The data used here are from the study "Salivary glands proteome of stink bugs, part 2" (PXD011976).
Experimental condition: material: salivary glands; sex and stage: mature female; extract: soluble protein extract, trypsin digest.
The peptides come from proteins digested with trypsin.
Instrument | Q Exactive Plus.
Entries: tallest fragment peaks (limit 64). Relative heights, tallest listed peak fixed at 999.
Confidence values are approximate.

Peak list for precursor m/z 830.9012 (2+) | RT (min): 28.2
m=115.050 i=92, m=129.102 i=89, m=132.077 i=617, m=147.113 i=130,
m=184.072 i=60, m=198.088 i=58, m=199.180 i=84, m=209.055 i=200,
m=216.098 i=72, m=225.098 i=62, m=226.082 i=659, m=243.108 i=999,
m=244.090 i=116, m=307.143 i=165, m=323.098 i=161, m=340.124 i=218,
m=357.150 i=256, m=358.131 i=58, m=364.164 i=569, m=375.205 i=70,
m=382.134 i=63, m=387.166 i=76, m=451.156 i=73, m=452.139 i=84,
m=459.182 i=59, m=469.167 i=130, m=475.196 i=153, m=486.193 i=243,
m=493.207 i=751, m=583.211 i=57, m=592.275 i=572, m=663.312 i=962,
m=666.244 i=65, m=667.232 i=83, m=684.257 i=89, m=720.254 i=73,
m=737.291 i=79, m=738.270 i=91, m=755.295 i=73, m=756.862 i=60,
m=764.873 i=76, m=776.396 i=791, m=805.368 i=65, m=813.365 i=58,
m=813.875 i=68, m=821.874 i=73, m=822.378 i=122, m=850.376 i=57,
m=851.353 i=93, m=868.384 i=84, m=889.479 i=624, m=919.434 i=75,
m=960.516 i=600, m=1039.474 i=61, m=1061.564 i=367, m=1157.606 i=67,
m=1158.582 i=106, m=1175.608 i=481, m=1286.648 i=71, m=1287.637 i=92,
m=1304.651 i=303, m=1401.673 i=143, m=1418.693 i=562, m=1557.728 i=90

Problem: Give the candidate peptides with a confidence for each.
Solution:
* NQNENTALLAVEGC[+57.0215]K (confidence 99%)

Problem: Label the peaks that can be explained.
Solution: {"y1": 147.11, "y2": 307.14, "y3": 364.16, "y4": 493.21, "y5": 592.28, "y6": 663.31, "y7": 776.40, "y8": 889.48, "y9": 960.52, "y10": 1061.56, "y11": 1175.61, "y12": 1304.65, "y13": 1418.69, "b2": 243.11, "b3": 357.15, "b4": 486.19, "y1-H2O": 129.10, "y4-H2O": 475.20, "y11-H2O": 1157.61, "y11-NH3": 1158.58, "y12-H2O": 1286.65, "y13-NH3": 1401.67, "y14-H2O^2+": 764.87, "b2-H2O": 225.10, "b2-NH3": 226.08, "b3-NH3": 340.12, "b4-NH3": 469.17, "b5-NH3": 583.21, "b6-NH3": 684.26, "b7-NH3": 755.30, "b8-NH3": 868.38, "internal NT-H2O": 198.09, "internal NT": 216.10, "internal NE": 244.09, "internal NENT": 459.18}

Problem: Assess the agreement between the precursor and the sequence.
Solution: Computed m/z 830.9016, giving -0.5 ppm error.

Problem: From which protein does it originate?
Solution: Large ribosomal subunit protein eL33 (NEZAVI_LOCUS12066, A0A9P0HKL9), residues 64 to 78.

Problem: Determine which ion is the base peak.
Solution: The ion b2 accounts for m/z 243.108: the first 2 residues (NQ), charge 1+.